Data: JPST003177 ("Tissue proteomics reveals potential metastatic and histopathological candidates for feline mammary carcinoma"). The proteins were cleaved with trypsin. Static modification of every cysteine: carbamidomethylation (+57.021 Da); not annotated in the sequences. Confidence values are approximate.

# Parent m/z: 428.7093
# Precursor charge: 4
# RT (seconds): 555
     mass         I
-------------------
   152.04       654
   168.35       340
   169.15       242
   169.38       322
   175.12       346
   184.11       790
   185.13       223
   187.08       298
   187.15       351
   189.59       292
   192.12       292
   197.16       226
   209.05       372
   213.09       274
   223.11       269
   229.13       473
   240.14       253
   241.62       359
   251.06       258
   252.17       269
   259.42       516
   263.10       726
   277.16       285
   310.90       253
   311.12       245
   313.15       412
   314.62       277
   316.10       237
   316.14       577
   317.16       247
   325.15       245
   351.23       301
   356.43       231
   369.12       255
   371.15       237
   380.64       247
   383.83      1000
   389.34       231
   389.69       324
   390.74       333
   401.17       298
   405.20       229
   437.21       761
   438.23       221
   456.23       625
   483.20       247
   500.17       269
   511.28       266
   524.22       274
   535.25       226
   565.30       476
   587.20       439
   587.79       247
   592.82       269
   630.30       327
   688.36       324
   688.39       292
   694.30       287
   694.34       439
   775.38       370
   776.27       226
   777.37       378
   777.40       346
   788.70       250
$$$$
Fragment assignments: 175.12 = y1 +R | 565.30 = y4 +KFD | 694.34 = y5 +E | 535.25 = y8^2 +EVM[Oxidation] | 187.15 = a2
What it could be:
1. TLKADNEVM[Oxidation]EKFDR, probable, 90%
Formula: C72H118N20O26S | Calculated monoisotopic mass: 1710.8247 Da | Intensity explained: 8% | Cleavages seen: 4 of 13 | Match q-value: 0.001 | Neutral mass: 1710.808 Da